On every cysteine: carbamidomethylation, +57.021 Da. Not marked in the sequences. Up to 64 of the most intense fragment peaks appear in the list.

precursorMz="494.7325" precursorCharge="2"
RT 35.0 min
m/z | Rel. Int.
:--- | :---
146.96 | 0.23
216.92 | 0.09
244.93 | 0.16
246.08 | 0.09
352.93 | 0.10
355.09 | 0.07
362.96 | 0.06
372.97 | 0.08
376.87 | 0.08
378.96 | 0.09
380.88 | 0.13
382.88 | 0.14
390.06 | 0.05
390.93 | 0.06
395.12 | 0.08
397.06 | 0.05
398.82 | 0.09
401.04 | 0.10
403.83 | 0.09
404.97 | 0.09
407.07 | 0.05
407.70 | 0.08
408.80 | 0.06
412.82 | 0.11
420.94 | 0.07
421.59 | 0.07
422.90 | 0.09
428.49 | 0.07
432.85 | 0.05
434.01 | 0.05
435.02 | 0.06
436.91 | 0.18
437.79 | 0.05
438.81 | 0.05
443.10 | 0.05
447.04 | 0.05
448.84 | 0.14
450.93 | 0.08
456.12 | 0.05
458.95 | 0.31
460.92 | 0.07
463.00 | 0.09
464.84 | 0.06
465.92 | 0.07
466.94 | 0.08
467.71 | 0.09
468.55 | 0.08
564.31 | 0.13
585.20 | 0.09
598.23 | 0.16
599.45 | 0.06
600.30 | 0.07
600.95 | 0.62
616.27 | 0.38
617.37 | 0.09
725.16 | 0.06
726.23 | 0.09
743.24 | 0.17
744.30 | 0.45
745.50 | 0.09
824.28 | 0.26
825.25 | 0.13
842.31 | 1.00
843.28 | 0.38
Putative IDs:
1. DEKPDGTVQ (99%)
Precursor mass error: -0.5 ppm; Share of listed intensity explained: 46%; Taxon: Schizosaccharomyces pombe; Stretches of unproven order: D1-E2, P4-D5, G6-T7
Marked peaks: y1 +Q at 146.96; y2 +V at 246.08; y6 at 616.27; y7 +K at 744.30; b2 +DE at 244.93; b5 +KPD at 585.20; b7 +GT at 743.24; b8 +V at 842.31; y6-18 at 598.23; b3-18 at 355.09; b7-18 at 725.16; b7-17 at 726.23; b8-18 at 824.28; a2 at 216.92; y6 isotope at 617.37; y7 isotope at 745.50; b8 isotope at 843.28

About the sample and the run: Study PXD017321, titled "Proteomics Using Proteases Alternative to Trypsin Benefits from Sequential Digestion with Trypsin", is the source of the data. The analysed material came from Schizosaccharomyces pombe OY26. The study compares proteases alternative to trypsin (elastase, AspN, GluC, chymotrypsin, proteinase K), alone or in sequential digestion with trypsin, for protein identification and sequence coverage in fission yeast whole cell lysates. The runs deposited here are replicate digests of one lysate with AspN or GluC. Conditions of this sample: strain: oy26; material: whole cell lysate; extract: in-gel digest with AspN. Enzymatic digestion was performed using Asp-N. Mass spectrometer LTQ Orbitrap Elite, fragmentation CID. The fragment scans are low resolution (about ±0.5 m/z).